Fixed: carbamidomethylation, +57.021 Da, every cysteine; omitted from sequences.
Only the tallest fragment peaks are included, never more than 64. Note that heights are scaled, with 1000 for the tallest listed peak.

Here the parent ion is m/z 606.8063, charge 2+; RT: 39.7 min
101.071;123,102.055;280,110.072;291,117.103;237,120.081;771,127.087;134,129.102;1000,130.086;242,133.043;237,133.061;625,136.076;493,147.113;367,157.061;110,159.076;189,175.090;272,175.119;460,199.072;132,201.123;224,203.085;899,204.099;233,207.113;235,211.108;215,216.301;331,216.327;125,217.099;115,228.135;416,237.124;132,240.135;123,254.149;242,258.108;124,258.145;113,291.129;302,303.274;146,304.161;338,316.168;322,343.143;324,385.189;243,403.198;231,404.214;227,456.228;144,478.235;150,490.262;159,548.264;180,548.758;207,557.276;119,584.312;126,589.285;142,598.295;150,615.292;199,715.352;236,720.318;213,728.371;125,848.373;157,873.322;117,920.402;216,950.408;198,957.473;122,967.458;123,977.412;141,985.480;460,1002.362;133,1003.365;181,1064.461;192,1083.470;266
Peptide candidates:
1. VQEQLHMAEK 0.99
Mods: none | Molecular formula: C51H85N15O17S | Theoretical neutral mass: 1211.5969 Da | Share of listed intensity explained: 30% | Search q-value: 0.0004 | Taxon: Homo sapiens
Fragment assignments:
Imm-Q	101.071
Imm-E	102.055
Imm-H	110.072
y1-H2O	129.102
y1-NH3	130.086
y1	147.113
b2-NH3	211.108
b2	228.135
y2-H2O	258.145
y4	478.235
y9-H2O²⁺	548.264
y9-NH3²⁺	548.758
y9²⁺	557.276
p-NH3²⁺	598.295
y5	615.292
y6	728.371
y8-H2O	967.458
y8	985.480

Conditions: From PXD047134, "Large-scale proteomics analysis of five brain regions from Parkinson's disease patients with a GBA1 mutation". The sample derives from Homo sapiens. Non-targeted proteomics of post-mortem brain tissue from Parkinson's disease patients with a GBA1 mutation, idiopathic Parkinson's disease patients and matched controls. The study asks how protein levels and pathways differ between these groups across five brain regions. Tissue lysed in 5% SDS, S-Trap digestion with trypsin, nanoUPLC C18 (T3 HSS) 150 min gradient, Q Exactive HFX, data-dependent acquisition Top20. Experimental condition: material: brain tissue; clinical group: control. The digesting enzyme was trypsin. Note that fragmentation was by HCD.